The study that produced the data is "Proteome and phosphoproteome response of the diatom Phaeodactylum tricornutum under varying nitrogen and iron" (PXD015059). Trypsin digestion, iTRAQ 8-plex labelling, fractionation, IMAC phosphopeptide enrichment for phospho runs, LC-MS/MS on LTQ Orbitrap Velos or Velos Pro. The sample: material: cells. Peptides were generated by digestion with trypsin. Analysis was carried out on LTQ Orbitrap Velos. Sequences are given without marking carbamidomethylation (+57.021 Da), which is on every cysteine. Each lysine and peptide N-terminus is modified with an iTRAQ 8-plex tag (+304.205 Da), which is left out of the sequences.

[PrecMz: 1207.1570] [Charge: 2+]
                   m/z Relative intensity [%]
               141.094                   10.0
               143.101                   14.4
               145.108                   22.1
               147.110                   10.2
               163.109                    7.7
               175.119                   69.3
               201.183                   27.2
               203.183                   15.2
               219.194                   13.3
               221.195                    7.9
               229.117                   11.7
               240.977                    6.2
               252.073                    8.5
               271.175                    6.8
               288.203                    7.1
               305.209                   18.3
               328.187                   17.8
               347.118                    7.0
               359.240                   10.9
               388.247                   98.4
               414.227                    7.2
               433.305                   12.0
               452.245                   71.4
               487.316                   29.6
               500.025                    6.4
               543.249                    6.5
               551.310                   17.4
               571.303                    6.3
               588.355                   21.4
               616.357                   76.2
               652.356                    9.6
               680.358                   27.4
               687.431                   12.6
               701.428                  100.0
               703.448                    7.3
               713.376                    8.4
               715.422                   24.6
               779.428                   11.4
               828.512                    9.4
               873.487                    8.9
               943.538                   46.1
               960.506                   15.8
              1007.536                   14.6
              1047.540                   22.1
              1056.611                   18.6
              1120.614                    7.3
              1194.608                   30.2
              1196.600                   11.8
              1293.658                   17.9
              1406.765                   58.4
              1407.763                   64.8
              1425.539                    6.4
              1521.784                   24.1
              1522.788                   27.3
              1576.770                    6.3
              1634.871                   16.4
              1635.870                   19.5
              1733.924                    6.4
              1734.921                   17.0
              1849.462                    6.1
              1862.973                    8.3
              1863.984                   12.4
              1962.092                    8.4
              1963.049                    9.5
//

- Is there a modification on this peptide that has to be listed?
  Yes, as follows: oxidation on M1.

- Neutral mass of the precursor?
  2412.299 Da. Working: subtract the proton mass 1.00728 from the m/z, then multiply by 2.

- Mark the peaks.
  175.119 y1; 229.117 int VE; 271.175 y2-NH3; 288.203 y2; 305.209 whole tag; 328.187 int VEV; 347.118 int SSGD; 359.240 y3; 452.245 b1; 487.316 b2-CH4SO; 551.310 b2; 588.355 y5; 616.357 b3-CH4SO; 652.356 a3; 680.358 b3; 701.428 y6; 779.428 b4; 828.512 b5-CH4SO; 873.487 y8; 943.538 b6-CH4SO; 960.506 y9; 1007.536 b6; 1047.540 y10; 1120.614 b7; 1194.608 y11; 1293.658 y12; 1406.765 y13; 1407.763 y13 isotope; 1521.784 y14; 1522.788 b11-H2O; 1634.871 y15; 1635.870 y15 isotope; 1733.924 y16; 1862.973 y17; 1863.984 y17 isotope

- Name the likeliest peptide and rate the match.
  M[Oxidation]VEVLDLVFSSGDLTQAIR [0.99]